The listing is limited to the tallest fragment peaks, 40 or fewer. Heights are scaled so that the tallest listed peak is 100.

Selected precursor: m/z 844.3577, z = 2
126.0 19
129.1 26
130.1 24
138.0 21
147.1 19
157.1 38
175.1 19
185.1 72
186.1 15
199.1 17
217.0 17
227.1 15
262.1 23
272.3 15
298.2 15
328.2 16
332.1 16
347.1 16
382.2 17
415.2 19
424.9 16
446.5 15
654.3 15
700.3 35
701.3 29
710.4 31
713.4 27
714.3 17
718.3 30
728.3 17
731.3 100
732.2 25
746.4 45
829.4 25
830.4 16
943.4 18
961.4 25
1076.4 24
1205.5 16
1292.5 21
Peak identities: {"175.1": "y1+ +R", "262.1": "y2+ +S", "732.2": "y6+", "829.4": "y7+ +P", "415.2": "y7++", "185.1": "b2+ +LA", "298.2": "b3+ +L", "731.3": "y7-H3PO4+", "961.4": "y9-H3PO4+", "1076.4": "y10-H3PO4+", "1205.5": "y11-H3PO4+", "1292.5": "y12-H3PO4+", "157.1": "a2+ or y1-H2O+", "830.4": "y7+ isotope"}
Possible identities: {"LALSEDTEPSSS[Phospho]ESR": "long shot, 35%", "LALSEDTEPSS[Phospho]SESR": "long shot, 30%", "LALSEDTEPS[Phospho]SSESR": "long shot, 25%", "LALSEDTEPSSSES[Phospho]R": "long shot, 10%"}
The peaks do not settle the modification site.
From protein: Protein FAM171A2 (Fam171a2, A2A699); Taxon: Mus musculus; Neutral mass: 1686.701 Da

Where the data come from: Sample species: Mus musculus. Source instrument: Orbitrap Fusion Lumos. Fragments were measured at unit resolution, so match them within 0.5 m/z.